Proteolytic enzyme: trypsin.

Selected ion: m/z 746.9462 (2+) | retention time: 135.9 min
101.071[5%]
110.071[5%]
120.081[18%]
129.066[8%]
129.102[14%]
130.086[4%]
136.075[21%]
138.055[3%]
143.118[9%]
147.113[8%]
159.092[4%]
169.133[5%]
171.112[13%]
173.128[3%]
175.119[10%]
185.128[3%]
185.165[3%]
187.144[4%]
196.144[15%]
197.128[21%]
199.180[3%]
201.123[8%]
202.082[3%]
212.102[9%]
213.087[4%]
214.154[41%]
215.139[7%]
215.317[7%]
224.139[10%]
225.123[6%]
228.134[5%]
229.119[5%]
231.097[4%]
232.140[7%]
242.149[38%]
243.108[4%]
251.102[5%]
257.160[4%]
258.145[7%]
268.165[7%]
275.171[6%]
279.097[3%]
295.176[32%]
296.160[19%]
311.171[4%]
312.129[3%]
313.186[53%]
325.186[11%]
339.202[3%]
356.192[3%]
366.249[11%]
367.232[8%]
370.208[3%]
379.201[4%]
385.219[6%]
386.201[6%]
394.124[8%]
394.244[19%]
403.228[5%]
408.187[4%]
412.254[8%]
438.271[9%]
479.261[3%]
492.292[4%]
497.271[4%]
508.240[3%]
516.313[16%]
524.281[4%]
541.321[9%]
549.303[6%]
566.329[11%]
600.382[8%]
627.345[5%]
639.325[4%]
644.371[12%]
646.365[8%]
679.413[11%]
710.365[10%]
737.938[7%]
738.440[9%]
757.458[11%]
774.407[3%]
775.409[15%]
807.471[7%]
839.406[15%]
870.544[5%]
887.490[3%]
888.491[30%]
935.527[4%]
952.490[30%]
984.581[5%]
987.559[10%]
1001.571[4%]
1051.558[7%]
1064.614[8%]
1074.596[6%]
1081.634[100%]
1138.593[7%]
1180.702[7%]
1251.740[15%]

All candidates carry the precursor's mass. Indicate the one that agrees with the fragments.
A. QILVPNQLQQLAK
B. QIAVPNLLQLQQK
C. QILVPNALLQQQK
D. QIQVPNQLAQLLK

QIAVPNLLQLQQK, candidate B.

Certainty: 0.99
Peak annotations: 101.071: a(1)+, 129.102: y(1)-H2O+, 130.086: y(1)-NH3+, 143.118: int(AV-CO), 147.113: y(1)+, 169.133: int(VP-CO), 171.112: int(AV), 185.128: int(IA), 197.128: int(VP), 212.102: int(PN), 214.154: a(2)+, 224.139: b(2)-H2O+, 225.123: b(2)-NH3+, 228.134: int(NL), 242.149: b(2)+, 257.160: y(2)-H2O+, 258.145: y(2)-NH3+, 268.165: int(AVP), 275.171: y(2)+, 295.176: b(3)-H2O+, 296.160: b(3)-NH3+, 311.171: int(VPN), 313.186: b(3)+, 325.186: int(PNL), 370.208: int(QLQ), 385.219: y(3)-H2O+, 386.201: y(3)-NH3+, 394.244: b(4)-H2O+, 403.228: y(3)+, 412.254: b(4)+, 438.271: int(PNLL), 516.313: y(4)+, 541.321: y(9)++, 566.329: int(PNLLQ), 627.345: y(5)-NH3+, 644.371: y(5)+, 679.413: int(PNLLQL), 737.938: parent-H2O++, 738.440: parent-H2O++ M+1, 757.458: y(6)+, 870.544: y(7)+, 984.581: y(8)+, 1064.614: y(9)-NH3+, 1081.634: y(9)+, 1180.702: y(10)+, 1251.740: y(11)+